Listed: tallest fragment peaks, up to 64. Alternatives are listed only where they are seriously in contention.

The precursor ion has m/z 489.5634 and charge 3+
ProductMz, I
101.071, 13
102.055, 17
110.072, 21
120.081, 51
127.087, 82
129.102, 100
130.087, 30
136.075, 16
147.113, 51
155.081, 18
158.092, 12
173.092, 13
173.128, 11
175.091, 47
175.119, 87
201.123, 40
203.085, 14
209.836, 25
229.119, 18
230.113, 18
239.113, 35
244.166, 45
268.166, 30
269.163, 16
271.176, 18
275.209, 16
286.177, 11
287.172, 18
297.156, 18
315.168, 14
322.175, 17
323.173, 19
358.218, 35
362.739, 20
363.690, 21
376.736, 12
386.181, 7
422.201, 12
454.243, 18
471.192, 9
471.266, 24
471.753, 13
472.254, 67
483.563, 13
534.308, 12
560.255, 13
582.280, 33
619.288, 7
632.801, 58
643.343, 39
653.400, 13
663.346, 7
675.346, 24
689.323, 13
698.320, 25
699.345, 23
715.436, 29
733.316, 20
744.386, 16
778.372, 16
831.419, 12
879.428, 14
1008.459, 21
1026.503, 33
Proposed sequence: AMTHFTDEC(+57.02)VKK
ID confidence: high
Runners-up: nothing close
Modified residues: carbamidomethylation on C9 | Calculated mass: 1465.6694 Da | Protein: Serine/threonine-protein kinase TBK1 (TBK1, Q9UHD2) | Location: 597-608 | Organism: Homo sapiens
Peak identities:
102.055	Imm-E
110.072	Imm-H
120.081	Imm-F
129.102	y1-18
130.087	y1-17
147.113	y1
175.091	a2
203.085	b2
275.209	y2
323.173	y5-18^2
386.181	int THF
483.563	parent-18^3
534.308	y4
582.280	y9^2
632.801	y10^2
663.346	y5
689.323	y11-18^2
698.320	y11^2
778.372	y6
879.428	y7
1026.503	y8

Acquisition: The sample analysed here came from Homo sapiens. The digest was prepared with trypsin. Fragmentation by HCD.